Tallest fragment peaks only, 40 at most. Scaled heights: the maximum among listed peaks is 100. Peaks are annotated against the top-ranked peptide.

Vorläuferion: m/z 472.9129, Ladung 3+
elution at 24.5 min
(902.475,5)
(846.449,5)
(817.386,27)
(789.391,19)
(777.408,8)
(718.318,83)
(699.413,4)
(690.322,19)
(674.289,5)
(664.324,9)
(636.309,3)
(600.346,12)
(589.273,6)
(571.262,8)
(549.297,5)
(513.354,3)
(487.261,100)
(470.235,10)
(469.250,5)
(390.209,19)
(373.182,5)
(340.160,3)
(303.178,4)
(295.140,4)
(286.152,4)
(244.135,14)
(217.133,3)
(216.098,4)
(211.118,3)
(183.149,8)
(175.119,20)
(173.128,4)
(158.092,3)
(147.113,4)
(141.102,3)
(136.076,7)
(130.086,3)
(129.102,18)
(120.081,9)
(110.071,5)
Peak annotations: 175.12 y(1) +R | 303.18 y(2) +Q | 390.21 y(3) +S | 487.26 y(4) +P | 244.14 y(4) 2+ | 600.35 y(5) +L | 699.41 y(6) +V | 589.27 b(5) | 295.14 b(5) 2+ | 718.32 b(6) +E | 817.39 b(7) +V | 158.09 y(1)-NH3 | 286.15 y(2)-NH3 | 373.18 y(3)-NH3 | 469.25 y(4)-H2O | 470.24 y(4)-NH3 | 211.12 b(2)-NH3 | 340.16 b(3)-NH3 | 571.26 b(5)-H2O | 690.32 a(6) | 789.39 a(7) | 216.10 internal SQ
Peptide call: AREMTEVLPSQR, high, 99%
Molecular formula: C58H101N19O20S | Precursor mass error: -1.6 ppm | Intensity explained: 78% | Backbone bonds with an ion: 7 of 11 | Residues the ladder does not order: A1-T5

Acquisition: Recorded for this sample: run type: standard. Ions fragmented via HCD. Origin: chemical peptide synthesis.